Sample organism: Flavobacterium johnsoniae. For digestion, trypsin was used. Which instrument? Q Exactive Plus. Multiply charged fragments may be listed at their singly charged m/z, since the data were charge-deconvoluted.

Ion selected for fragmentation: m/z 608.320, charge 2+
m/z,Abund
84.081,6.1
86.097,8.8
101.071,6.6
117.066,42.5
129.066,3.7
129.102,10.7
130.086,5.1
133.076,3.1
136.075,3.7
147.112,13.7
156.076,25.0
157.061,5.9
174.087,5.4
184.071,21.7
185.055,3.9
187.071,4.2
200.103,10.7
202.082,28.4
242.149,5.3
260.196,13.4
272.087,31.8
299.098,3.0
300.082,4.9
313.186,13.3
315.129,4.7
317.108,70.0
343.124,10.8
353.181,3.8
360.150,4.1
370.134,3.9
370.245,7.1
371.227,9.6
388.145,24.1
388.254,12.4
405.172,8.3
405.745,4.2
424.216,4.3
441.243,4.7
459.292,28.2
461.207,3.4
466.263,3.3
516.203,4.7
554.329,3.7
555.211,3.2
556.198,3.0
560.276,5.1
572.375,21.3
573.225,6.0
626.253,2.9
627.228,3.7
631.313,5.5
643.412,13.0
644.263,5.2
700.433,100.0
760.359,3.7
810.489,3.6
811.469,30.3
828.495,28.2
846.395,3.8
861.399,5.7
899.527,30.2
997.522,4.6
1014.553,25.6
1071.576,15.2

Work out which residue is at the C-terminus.
K, that is, lysine.

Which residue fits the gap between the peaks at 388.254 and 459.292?
Observed 71.038, residue mass 71.037, matched to alanine (A).

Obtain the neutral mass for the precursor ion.
Using (m/z − 1.00728) × 2, the mass is 1214.625 Da.

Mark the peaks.
84.081,imm(K-NH3)
86.097,imm(L/I)
101.071,imm(Q)
117.066,a1
129.066,int GA
129.102,y1-H2O
130.086,y1-NH3
147.112,y1
174.087,a2
184.071,b2-H2O
187.071,int DA
200.103,int AQ
202.082,b2
242.149,int QL
260.196,y2
299.098,b3-H2O
313.186,int LAQ
315.129,int DAQ
317.108,b3
360.150,a4
370.134,b4-H2O
370.245,y3-H2O
371.227,y3-NH3
388.145,b4
388.254,y3
459.292,y4
516.203,b5
555.211,b6-H2O
556.198,b6-NH3
572.375,y5
573.225,b6
626.253,b7-H2O
643.412,y6
644.263,b7
700.433,y7
811.469,y8-NH3
828.495,y8
899.527,y9
997.522,y10-NH3
1014.553,y10
1071.576,y11

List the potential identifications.
[Carbamidomethyl]-SGDAQGALAQLK
Match probability: 0.85
Alternative assignments: nothing close

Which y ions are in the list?
y1, y2, y3, y4, y5, y6, y7, y8, y9, y10 and y11.